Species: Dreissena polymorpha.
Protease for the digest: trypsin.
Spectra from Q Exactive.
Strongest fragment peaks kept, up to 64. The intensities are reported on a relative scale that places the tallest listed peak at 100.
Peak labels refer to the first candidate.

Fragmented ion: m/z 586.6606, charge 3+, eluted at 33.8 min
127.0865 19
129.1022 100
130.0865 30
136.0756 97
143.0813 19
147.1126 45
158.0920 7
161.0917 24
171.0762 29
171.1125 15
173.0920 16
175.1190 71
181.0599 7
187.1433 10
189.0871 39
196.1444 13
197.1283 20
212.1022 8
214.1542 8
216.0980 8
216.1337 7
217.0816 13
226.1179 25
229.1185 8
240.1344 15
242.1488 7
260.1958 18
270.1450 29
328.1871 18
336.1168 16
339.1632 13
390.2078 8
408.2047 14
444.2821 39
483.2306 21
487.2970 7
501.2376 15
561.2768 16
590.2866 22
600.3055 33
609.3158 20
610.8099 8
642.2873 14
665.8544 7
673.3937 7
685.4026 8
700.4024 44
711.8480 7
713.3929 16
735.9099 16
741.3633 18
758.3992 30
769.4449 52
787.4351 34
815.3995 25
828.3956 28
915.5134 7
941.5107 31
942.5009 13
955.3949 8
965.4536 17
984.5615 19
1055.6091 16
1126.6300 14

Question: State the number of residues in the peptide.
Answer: 18 residues.

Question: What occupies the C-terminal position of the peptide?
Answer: That is lysine (K).

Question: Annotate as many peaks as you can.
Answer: 147.1126: y1 | 260.1958: y2 | 444.2821: y4 | 769.4449: y7 | 984.5615: y9 | 1055.6091: y10 | 735.9099: y15++ | 189.0871: b2 | 129.1022: y1-H2O | 130.0865: y1-NH3 | 328.1871: y6-NH3++ | 171.0762: b2-H2O | 270.1450: b3-H2O | 161.0917: a2

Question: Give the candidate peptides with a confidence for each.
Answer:
1. STVATATAASKPVEPSIK 99%

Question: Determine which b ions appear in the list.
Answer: b2.

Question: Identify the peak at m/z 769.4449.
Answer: m/z 769.4449 is identified as y7, representing the last 7 residues (PVEPSIK), charge 1+.